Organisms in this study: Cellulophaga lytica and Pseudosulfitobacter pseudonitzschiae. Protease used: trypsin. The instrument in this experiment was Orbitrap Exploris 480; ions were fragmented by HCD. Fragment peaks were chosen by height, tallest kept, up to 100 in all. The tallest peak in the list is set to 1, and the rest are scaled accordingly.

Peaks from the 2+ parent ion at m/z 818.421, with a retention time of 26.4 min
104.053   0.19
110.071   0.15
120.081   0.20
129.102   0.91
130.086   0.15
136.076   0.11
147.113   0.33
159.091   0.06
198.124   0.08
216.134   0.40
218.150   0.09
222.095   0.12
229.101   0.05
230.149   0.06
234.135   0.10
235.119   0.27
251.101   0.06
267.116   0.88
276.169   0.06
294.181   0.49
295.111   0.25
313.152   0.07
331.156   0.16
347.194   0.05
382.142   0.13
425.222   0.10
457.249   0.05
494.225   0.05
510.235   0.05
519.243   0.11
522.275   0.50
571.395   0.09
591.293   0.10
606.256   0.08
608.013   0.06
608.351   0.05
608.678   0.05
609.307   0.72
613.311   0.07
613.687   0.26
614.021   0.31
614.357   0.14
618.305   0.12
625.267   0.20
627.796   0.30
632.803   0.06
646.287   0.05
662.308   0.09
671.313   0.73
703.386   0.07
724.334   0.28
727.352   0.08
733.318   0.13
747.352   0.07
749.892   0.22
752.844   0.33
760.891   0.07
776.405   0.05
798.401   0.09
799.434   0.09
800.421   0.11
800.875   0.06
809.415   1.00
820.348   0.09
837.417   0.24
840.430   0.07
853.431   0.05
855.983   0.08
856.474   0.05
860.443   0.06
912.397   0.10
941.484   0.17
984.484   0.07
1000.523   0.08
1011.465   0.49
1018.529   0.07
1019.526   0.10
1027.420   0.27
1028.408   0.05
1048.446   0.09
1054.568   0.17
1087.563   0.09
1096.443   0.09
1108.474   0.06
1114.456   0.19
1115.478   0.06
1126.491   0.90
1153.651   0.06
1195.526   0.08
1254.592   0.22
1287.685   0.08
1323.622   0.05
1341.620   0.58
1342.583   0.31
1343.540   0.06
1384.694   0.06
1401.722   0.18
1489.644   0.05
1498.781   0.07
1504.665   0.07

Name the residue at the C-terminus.
Lysine (K)

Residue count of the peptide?
The peptide has 15 residues.

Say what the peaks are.
y(1) +K (147.11), y(2) +A (218.15), y(3) +E (347.19), y(5) +GD (519.24), y(6) +V (618.31), y(7) +E (747.35), y(8) +L (860.44), y(10) +NL (1087.56), y(12) +TV (1287.69), y(13) +N (1401.72), y(14) +P (1498.78), y(14)^2 (749.89), b(2) +HP (235.12), b(7) (776.41), b(9) +LE (1018.53), y(1)-H2O (129.10), y(1)-NH3 (130.09), y(13)-NH3 (1384.69), b(3)-H2O (331.16), b(6)-NH3 (646.29), b(9)-H2O (1000.52), p-H2O^2 (809.42), immonium H (110.07)

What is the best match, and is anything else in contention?
1. HPNTVNLLEVGDEAK (confidence 99%)

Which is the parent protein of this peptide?
DNA polymerase III subunit gamma/tau (dnaX, F0RIP5, Cellulophaga lytica), residues 286 to 300.

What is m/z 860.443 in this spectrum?
The ion observed at m/z 860.443 is y(8). It represents the last 8 residues (LEVGDEAK), charge 1+.

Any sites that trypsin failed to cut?
Missed sites: 0.

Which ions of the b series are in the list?
b2, b7 and b9.